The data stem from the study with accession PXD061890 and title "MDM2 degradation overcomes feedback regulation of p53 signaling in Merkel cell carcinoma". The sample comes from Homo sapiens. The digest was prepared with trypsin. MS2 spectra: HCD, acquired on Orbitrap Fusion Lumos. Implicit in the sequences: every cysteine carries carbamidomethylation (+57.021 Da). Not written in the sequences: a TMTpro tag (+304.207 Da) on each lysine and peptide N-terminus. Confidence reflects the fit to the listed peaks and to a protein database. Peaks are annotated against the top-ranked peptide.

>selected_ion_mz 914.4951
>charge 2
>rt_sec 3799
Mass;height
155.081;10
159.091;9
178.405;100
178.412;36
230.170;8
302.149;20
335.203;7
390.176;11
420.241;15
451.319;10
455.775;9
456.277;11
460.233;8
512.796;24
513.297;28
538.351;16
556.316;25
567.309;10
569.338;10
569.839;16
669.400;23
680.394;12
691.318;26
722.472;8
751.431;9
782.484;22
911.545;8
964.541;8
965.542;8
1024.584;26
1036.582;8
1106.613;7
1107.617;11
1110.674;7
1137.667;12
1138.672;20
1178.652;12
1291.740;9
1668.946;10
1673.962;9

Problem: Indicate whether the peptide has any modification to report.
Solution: None to report.

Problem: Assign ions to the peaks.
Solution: 390.176: y3 +WGQ | 691.318: y6 +PGF | 556.316: b2 +NH | 669.400: b3 +L | 782.484: b4 +I | 1024.584: b6 +QN | 512.796: b6++ | 1137.667: b7 +I | 569.338: b7++ | 1291.740: b9 +PG | 302.149: int(PGF) | 159.091: imm(W) | 513.297: b6++ 13C

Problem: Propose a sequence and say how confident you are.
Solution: NHLIQNIPGFWGQ (confidence 99%)